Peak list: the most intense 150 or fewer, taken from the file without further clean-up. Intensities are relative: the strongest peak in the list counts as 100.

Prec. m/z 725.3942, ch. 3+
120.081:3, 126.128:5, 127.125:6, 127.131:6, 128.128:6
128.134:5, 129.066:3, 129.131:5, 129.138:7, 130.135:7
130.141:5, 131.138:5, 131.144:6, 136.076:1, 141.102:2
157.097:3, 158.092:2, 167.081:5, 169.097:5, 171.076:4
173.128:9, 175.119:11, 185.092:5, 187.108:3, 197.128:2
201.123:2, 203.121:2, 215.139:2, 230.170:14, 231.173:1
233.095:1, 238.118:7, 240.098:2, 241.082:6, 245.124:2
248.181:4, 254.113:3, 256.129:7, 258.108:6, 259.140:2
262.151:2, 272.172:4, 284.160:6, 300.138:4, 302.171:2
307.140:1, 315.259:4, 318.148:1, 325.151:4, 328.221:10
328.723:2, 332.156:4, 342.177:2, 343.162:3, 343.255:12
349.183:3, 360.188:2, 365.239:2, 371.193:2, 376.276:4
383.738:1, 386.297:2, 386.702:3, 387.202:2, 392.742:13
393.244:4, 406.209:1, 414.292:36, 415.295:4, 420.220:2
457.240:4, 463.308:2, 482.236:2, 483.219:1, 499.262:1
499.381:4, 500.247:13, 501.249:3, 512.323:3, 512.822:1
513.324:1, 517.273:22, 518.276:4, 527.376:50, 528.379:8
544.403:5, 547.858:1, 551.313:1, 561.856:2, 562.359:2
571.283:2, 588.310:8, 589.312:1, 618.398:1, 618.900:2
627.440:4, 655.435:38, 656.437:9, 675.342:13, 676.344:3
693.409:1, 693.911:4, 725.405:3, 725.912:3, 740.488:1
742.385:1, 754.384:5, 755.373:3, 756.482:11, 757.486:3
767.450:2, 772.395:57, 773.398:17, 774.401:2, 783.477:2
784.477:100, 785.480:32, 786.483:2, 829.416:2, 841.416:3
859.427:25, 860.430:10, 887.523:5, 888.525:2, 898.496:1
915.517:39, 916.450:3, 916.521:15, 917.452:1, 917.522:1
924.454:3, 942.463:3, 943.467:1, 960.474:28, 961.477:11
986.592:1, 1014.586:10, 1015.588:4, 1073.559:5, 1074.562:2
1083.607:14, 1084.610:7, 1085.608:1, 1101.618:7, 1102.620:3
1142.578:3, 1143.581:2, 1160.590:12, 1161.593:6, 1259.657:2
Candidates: {"(+229.16)-LAIQEMVSLTSPSAPASSR": 0.99}
Mods: a TMT 6/10/11-plex tag on the N-terminus; Molecular formula: C90[13C]4H161N24[15N]O31S; Calculated monoisotopic mass: 2173.1616 Da; Backbone bonds with an ion: 18 of 18; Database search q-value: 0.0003; Observed mass: 2173.161 Da; Residues the ladder does not order: none
Annotation: tag reporter = 126.13, tag reporter = 127.13, tag reporter = 127.13, tag reporter = 128.13, tag reporter = 128.13, tag reporter = 129.13, tag reporter = 129.14, tag reporter = 130.14, tag reporter = 130.14, tag reporter = 131.14, tag reporter = 131.14, int(AP-CO) = 141.10, int(SP-CO) = 157.10, y1-NH3 = 158.09, int(SP-H2O) = 167.08, int(AP) = 169.10, int(SL-CO) = 173.13, y1 = 175.12, int(SP) = 185.09, int(VS) = 187.11, int(LT-H2O) = 197.13, int(SL) = 201.12, int(LT) = 215.14, tag ion = 230.17, tag ion isotope = 231.17, int(PSA-H2O) = 238.12, int(QE-H2O) = 240.10, y2-NH3 = 245.12, int(PSA) = 256.13, int(QE) = 258.11, y5++ = 259.14, y2 = 262.15, int(SLT-H2O) = 284.16, int(MVS-H2O) = 300.14, int(SLT) = 302.17, a1 = 315.26, int(MVS) = 318.15, y3-NH3 = 332.16, int(SPSA) = 343.16, b1 = 343.26, y3 = 349.18, int(IQE) = 371.19, a2 = 386.30, y8++ = 386.70, y8++ isotope = 387.20, b2 = 414.29, b2 isotope = 415.30, y4 = 420.22, y5-H2O = 499.26, a3 = 499.38, y5-NH3 = 500.25, y5-NH3 isotope = 501.25, y5 = 517.27, y5 isotope = 518.28, b3 = 527.38, b3 isotope = 528.38, y6-NH3 = 571.28, y6 = 588.31, y6 isotope = 589.31, a4 = 627.44, b4 = 655.44, b4 isotope = 656.44, y7 = 675.34, y7 isotope = 676.34, y8-H2O = 754.38, y8-NH3 = 755.37, a5 = 756.48, a5 isotope = 757.49, b5-NH3 = 767.45, y8 = 772.40, y8 isotope = 773.40, y8 2nd isotope = 774.40, b5 = 784.48, b5 isotope = 785.48, b5 2nd isotope = 786.48, y9-H2O = 841.42, y9 = 859.43, y9 isotope = 860.43, a6 = 887.52, a6 isotope = 888.53, b6-NH3 = 898.50, b6 = 915.52, b6 isotope = 916.52, b6 2nd isotope = 917.52, y10-H2O = 942.46, y10-H2O isotope = 943.47, y10 = 960.47, y10 isotope = 961.48, a7 = 986.59, b7 = 1014.59, b7 isotope = 1015.59, y11 = 1073.56, y11 isotope = 1074.56, b8-H2O = 1083.61, b8-H2O isotope = 1084.61, b8-H2O 2nd isotope = 1085.61, b8 = 1101.62, b8 isotope = 1102.62, y12-H2O = 1142.58, y12-H2O isotope = 1143.58, y12 = 1160.59, y12 isotope = 1161.59, y13 = 1259.66

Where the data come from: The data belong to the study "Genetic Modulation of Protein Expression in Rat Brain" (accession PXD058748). Sample origin: Rattus norvegicus. The protease used was trypsin. The measurements used Orbitrap Fusion as the mass spectrometer and HCD for fragmentation.